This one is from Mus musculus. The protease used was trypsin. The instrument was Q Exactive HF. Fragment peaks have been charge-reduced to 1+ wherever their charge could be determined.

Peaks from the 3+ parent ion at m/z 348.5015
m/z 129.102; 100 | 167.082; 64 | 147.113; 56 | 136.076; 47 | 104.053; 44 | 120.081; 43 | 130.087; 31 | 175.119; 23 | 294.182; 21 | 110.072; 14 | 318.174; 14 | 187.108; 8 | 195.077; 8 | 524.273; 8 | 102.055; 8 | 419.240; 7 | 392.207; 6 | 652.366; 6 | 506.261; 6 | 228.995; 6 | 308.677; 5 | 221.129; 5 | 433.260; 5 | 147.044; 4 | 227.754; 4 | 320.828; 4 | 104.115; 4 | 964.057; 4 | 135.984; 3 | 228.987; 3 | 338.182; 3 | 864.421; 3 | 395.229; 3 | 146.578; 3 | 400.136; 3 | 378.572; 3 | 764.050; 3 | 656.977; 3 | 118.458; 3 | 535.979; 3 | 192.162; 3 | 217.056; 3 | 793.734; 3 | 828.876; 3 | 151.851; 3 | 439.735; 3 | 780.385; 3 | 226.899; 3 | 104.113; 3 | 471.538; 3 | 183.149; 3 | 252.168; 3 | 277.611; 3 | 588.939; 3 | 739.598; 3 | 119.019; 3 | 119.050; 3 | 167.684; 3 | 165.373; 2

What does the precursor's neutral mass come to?
A neutral mass of 1042.483 Da follows from (m/z − 1.00728) × 3.

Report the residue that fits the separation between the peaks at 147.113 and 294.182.
Observed 147.069, residue mass 147.068, matched to phenylalanine (F).

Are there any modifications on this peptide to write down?
No modification to report.

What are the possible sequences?
- EMMKETFK [0.99]

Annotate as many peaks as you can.
y1-H2O	129.102
y1	147.113
imm M	104.053
imm F	120.081
y1-NH3	130.087
y2	294.182
y5-NH3++	318.174
y4	524.273
a1	102.055
y6++	392.207
y5	652.366
y4-H2O	506.261
y3	395.229

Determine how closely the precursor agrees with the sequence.
Using the theoretical m/z of 348.5015, one obtains an error of -0.1 ppm.

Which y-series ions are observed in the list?
y1, y2, y3, y4, y5 and y6.

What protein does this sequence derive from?
Dephospho-CoA kinase domain-containing protein (Dcakd, Q8BHC4), residues 94 to 101.